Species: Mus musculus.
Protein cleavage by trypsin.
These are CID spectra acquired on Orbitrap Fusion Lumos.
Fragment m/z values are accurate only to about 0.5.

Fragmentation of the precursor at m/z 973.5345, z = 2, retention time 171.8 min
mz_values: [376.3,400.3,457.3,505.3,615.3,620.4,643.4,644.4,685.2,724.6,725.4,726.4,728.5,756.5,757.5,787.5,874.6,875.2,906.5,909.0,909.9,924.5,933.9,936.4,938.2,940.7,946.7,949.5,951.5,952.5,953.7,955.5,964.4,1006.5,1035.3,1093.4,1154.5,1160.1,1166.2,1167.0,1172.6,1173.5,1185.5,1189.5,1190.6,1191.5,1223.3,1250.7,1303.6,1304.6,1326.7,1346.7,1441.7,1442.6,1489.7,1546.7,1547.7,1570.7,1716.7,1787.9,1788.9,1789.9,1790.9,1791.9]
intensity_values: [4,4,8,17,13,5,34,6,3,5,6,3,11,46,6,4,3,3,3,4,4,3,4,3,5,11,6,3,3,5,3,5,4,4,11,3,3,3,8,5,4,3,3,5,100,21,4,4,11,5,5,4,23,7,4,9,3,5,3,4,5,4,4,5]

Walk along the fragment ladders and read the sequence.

The neutral mass calculated from the precursor m/z 973.5345 and charge 2+ is 1945.054 Da.

y series, reading in from the C-terminus, initial value water plus a proton (19.018):
y1 376.3: +357.3 = K(+229.16)
y2 505.3: +129.0 = E
y3 620.4: +115.1 = D
y? 949.5: +329.1 = a gap of unknown composition
y? 1006.5: +57.0 = G
y? 1093.4: +86.9 = S
y? 1190.6: +97.2 = P
y? 1303.6: +113.0 = L/I
y? 1489.7: +186.1 = W
y? 1546.7: +57.0 = G
Delta mass, final y ion to intact peptide (MH+): 399.4 = tentatively A + V, or G + L/I, after taking off the terminal +229.16, order unknown

b series, N-terminal end first, starting from the mass of a proton (1.007):
b2 400.3: +399.3 = tentatively A + V, or G + L/I, after taking off the terminal +229.16, order unknown
b3 457.3: +57.0 = G
b4 643.4: +186.1 = W
b5 756.5: +113.1 = L/I
b? 1326.7: +570.2 = a gap of unknown composition
b? 1441.7: +115.0 = D
b? 1570.7: +129.0 = E
Final b -> MH+ less water: 357.4 = K(+229.16)

Partial sequence: [399.3 Da]GWLPSG[329.1 Da]DEK(+229.16). Each L may be isoleucine.

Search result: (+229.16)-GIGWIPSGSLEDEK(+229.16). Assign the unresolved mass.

399.3: (+229.16)-GI, 399.268 by calculation
329.1: SLE, 329.159 by calculation
The peptide's calculated mass is 1945.056 Da.

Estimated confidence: 99%
Identified fragments:
ion	m/z
y1	376.3
y2	505.3
y3	620.4
y6	949.5
y7	1006.5
y8	1093.4
y9	1190.6
y10	1303.6
y11	1489.7
y12	1546.7
b2	400.3
b3	457.3
b4	643.4
b5	756.5
b11	1326.7
b12	1441.7
b13	1570.7
y9-18	1172.6
a4	615.3
a5	728.5
b4 13C	644.4
b5 13C	757.5
y9 13C	1191.5
y10 13C	1304.6
b12 13C	1442.6
y12 13C	1547.7